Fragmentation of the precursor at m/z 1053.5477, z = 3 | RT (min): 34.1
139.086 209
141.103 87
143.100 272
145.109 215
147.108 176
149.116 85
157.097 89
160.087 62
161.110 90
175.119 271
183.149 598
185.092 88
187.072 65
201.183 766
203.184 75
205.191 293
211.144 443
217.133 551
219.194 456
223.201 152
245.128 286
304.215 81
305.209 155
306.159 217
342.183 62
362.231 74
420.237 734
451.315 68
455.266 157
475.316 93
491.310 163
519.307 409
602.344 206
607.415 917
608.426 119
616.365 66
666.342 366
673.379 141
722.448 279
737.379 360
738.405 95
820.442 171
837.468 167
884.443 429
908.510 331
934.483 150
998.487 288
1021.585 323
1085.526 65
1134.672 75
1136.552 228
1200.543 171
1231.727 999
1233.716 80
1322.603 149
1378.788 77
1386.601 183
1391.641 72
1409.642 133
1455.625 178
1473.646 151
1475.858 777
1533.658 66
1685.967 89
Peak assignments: 175.119 [y1]; 607.415 [y2]; 304.215 [y2^2+]; 722.448 [y3]; 837.468 [y4]; 908.510 [y5]; 1021.585 [y6]; 1134.672 [y7]; 1231.727 [y8]; 616.365 [y8^2+]; 1378.788 [y9]; 1475.858 [y10]; 1685.967 [y12]; 420.237 [b1]; 519.307 [b2]; 666.342 [b3]; 737.379 [b4]; 884.443 [b5]; 998.487 [b6]; 1085.526 [b7]; 1200.543 [b8]; 1386.601 [b10]; 1473.646 [b11]; 820.442 [y4-17]; 602.344 [b3-64]; 673.379 [b4-64]; 934.483 [b6-64]; 1136.552 [b8-64]; 1322.603 [b10-64]; 1409.642 [b11-64]; 1455.625 [b11-18]; 491.310 [a2]; 157.097 [int(SP-28)]; 183.149 [int(PL-28)]; 185.092 [int(SP)]; 187.072 [int(GE)]; 211.144 [int(PL)]; 217.133 [int(PF-28)]; 245.128 [int(PF)]; 455.266 [int(PLPF)]; 305.209 [intact tag]
Putative peptide: [iTRAQ8plex]-DVM[Oxidation]AFNSDGESPLPFPIIADDK[iTRAQ8plex]R
Est. probability: 0.99
Modifications: an iTRAQ 8-plex tag on the N-terminus, oxidation on M3 and an iTRAQ 8-plex tag on K22 | Elemental formula: C126[13C]14H220N34[15N]2O44S | Monoisotopic mass: 3157.6215 Da | Explained intensity: 75% | Bond coverage: 20 of 22 | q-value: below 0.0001 | Species: Acanthochromis polyacanthus | Order not fixed by the main ion series: G9-E10, P12-L13

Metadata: Organism of origin: Acanthochromis polyacanthus. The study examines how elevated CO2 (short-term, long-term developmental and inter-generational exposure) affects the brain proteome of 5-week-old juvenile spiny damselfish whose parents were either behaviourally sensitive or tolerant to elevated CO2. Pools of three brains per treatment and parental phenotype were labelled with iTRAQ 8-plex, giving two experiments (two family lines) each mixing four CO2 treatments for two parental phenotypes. For digestion, trypsin was used. Data acquired on Q Exactive HF.